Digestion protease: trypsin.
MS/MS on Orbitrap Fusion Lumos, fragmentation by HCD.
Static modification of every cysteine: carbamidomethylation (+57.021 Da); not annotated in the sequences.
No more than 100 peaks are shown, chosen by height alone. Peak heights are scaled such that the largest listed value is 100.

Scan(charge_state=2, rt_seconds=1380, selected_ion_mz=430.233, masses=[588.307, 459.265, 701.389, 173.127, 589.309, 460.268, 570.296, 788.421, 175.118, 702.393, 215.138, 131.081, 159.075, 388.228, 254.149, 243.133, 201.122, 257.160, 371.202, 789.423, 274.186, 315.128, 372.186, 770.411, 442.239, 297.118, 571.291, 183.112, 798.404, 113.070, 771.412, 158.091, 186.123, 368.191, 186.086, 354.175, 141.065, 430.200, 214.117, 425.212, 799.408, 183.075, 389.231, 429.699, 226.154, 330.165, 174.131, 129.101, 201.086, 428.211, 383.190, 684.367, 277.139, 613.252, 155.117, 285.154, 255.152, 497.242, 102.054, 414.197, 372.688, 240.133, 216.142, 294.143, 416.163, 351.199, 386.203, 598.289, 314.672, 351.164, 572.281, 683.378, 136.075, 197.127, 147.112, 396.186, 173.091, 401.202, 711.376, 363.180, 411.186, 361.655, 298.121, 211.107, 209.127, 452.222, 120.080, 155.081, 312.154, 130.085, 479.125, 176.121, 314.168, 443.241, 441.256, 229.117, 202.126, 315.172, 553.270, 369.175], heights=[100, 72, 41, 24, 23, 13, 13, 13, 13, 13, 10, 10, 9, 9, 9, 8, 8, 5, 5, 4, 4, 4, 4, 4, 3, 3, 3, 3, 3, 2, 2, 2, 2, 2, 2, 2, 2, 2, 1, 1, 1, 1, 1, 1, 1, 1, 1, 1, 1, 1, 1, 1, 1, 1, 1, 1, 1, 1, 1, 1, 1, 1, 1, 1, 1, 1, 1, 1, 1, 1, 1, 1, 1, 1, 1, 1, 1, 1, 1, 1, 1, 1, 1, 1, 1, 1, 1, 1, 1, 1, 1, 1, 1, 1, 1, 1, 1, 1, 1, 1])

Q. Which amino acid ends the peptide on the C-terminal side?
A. R (arginine).

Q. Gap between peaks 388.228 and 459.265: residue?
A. The spacing comes out at 71.037. That corresponds to alanine (A), residue mass 71.037.

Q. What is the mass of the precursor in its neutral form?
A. 858.451 Da; that is (m/z − 1.00728) times 2.

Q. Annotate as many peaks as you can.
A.
y1+: 175.118
y2+: 274.186
y3+: 388.228
y4+: 459.265
y5+: 588.307
y6+: 701.389
y6++: 351.199
y7+: 788.421
b2+: 159.075
b4+: 401.202
y1-NH3+: 158.091
y2-NH3+: 257.160
y3-NH3+: 371.202
y4-H2O+: 441.256
y4-NH3+: 442.239
y5-H2O+: 570.296
y6-H2O+: 683.378
y6-NH3+: 684.367
y7-H2O+: 770.411
y7-NH3++: 386.203
b2-H2O+: 141.065
b3-H2O+: 254.149
b4-H2O+: 383.190
a2+: 131.081
int EA-CO: 173.091
int SL-CO: 173.127
int EA-H2O: 183.075
int SL-H2O: 183.112
int AN: 186.086
int NV-CO: 186.123
int EA: 201.086
int SL: 201.122
int NV: 214.117
int LE-CO: 215.138
int LE: 243.133
int ANV: 285.154
int EAN-H2O: 297.118
int SLE-H2O: 312.154
int LEA: 314.168
int EAN: 315.128
int SLE: 330.165
int EANV: 414.197
int LEAN: 428.211
immonium E: 102.054
int SL-CO 13C: 174.131
y1+ 13C: 176.121
int SL 13C: 202.126
int LE-CO 13C: 216.142
b3-H2O+ 13C: 255.152
int EAN-H2O 13C: 298.121
y3+ 13C: 389.231
y4-NH3+ 13C: 443.241
y4+ 13C: 460.268
y5+ 13C: 589.309
y6+ 13C: 702.393
y7-H2O+ 13C: 771.412
y7+ 13C: 789.423

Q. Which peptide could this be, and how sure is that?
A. ASLEANVR (0.99)

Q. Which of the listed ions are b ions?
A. b2 and b4.

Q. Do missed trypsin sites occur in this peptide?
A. No missed sites.

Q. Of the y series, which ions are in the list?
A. y1, y2, y3, y4, y5, y6 and y7.